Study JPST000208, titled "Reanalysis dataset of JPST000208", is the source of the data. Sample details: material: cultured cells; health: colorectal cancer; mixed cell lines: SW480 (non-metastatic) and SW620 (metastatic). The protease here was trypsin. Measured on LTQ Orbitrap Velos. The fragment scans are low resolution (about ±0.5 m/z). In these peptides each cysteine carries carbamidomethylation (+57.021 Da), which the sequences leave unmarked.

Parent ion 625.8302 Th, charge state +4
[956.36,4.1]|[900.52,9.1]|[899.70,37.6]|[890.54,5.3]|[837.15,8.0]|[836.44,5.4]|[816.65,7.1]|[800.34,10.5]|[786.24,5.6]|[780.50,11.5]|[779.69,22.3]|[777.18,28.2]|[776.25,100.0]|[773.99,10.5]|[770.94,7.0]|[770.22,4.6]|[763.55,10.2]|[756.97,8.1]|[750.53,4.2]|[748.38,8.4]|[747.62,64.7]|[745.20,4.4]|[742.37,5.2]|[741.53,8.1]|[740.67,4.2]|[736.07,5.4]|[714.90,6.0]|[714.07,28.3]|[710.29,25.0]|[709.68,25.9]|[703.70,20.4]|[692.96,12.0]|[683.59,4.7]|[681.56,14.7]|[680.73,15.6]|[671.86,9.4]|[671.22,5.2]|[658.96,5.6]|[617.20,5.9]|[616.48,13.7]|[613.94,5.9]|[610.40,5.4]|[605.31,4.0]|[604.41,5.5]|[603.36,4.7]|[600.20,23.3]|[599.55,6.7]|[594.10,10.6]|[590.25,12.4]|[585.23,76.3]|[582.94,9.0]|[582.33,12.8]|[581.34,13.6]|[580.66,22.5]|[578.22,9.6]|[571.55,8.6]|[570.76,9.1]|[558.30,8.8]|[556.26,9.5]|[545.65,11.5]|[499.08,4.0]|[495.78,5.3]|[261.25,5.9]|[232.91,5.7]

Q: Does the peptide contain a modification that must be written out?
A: No reportable modification.

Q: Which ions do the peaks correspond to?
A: [(261.25, "b2+"), (570.76, "y8++"), (590.25, "b5+"), (600.20, "y4+"), (680.73, "b12++"), (692.96, "y10++"), (747.62, "y18+++"), (756.97, "y11++"), (776.25, "b19+++"), (786.24, "y5+"), (800.34, "b7+ or y12++"), (899.70, "y14++")]

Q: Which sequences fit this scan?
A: YPIDTLPTSKEDLQLWCHKR
Probability correct: 0.90

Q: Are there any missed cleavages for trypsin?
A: 2 altogether: after K10 and K19.